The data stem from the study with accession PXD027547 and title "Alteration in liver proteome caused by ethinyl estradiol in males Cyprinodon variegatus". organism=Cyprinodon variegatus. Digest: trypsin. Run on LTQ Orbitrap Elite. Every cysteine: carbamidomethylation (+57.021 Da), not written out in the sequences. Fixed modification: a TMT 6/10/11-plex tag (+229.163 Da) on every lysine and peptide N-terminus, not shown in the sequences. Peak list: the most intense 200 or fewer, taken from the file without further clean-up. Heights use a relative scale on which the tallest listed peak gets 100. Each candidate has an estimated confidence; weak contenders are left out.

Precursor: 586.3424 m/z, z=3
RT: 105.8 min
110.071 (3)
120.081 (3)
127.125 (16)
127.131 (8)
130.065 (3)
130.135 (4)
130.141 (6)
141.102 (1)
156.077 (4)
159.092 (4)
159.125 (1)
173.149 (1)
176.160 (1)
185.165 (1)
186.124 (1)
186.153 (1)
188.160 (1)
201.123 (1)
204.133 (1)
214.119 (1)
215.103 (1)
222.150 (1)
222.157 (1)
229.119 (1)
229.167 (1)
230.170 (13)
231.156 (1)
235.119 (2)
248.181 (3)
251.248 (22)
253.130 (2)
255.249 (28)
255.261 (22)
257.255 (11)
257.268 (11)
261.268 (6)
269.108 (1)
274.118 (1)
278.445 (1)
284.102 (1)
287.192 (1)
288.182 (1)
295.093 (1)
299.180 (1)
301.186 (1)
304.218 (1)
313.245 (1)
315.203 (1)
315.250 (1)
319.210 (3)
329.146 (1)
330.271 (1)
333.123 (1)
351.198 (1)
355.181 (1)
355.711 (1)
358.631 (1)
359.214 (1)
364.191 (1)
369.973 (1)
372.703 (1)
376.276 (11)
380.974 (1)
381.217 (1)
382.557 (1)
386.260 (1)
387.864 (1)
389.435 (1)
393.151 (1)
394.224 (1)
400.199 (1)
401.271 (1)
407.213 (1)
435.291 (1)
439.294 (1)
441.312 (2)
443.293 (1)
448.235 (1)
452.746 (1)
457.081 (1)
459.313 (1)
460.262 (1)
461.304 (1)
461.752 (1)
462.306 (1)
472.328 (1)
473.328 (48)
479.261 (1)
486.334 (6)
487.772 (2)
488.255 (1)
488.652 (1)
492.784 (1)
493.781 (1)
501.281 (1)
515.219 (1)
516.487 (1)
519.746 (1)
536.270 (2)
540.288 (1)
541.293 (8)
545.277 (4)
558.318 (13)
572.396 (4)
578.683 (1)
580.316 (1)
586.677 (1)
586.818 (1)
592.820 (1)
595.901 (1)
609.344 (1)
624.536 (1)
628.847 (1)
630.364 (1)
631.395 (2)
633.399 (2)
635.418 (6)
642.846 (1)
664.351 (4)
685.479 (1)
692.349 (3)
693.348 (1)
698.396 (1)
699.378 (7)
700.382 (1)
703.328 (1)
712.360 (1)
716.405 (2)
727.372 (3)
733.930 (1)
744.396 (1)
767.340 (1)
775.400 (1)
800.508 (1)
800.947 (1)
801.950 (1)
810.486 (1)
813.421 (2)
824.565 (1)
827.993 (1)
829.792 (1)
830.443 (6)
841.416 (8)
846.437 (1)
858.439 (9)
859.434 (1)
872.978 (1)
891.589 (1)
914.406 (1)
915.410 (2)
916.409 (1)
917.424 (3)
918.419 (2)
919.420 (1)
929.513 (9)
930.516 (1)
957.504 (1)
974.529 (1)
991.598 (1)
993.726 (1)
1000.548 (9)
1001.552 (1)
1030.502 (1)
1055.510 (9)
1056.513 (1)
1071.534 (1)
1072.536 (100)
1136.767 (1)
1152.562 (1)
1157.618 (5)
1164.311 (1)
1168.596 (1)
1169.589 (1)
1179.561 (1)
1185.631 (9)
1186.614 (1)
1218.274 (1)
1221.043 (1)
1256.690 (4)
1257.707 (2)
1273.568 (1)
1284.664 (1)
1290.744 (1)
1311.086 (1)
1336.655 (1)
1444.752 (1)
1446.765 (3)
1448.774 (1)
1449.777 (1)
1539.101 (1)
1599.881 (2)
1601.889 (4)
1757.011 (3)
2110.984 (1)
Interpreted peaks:
| m/z | ion |
|---|---|
| 376.276 | y1 |
| 473.328 | y2 |
| 572.396 | y3 |
| 685.479 | y4 |
| 800.508 | y5 |
| 287.192 | b1 |
| 443.293 | b2 |
| 222.150 | b2++ |
| 558.318 | b3 |
| 744.396 | b4 |
| 372.703 | b4++ |
| 858.439 | b5 |
| 957.504 | b6 |
| 479.261 | b6++ |
| 1072.536 | b7 |
| 1185.631 | b8 |
| 642.846 | b9++ |
| 541.293 | b3-NH3 |
| 727.372 | b4-NH3 |
| 364.191 | b4-NH3++ |
| 841.416 | b5-NH3 |
| 1055.510 | b7-NH3 |
| 1168.596 | b8-NH3 |
| 716.405 | a4 |
| 830.443 | a5 |
| 929.513 | a6 |
| 1157.618 | a8 |
| 1757.011 | precursor |
| 186.124 | int NV-CO |
| 201.123 | int DL-CO |
| 214.119 | int NV |
| 215.103 | int VD |
| 229.119 | int DL |
| 329.146 | int NVD |
| 400.199 | int WNV |
| 159.092 | imm. W |
| 230.170 | intact tag |
| 127.125 | reporter ion |
| 127.131 | reporter ion |
| 130.135 | reporter ion |
| 130.141 | reporter ion |
| 930.516 | a6 isotope |
| 1056.513 | b7-NH3 isotope |
Potential peptides: {"GRDWNVDLVPK": "99%"}
Modifications: only the fixed ones
Elemental formula: C74[13C]8H131N19[15N]2O21
Monoisotopic mass: 1756.0037 Da
Precursor mass error: +0.9 ppm
Protein match: Rab GDP dissociation inhibitor (A0A3Q2CAZ5)
Location: 69-79
Measured neutral mass: 1756.005 Da
Stretches of unproven order: none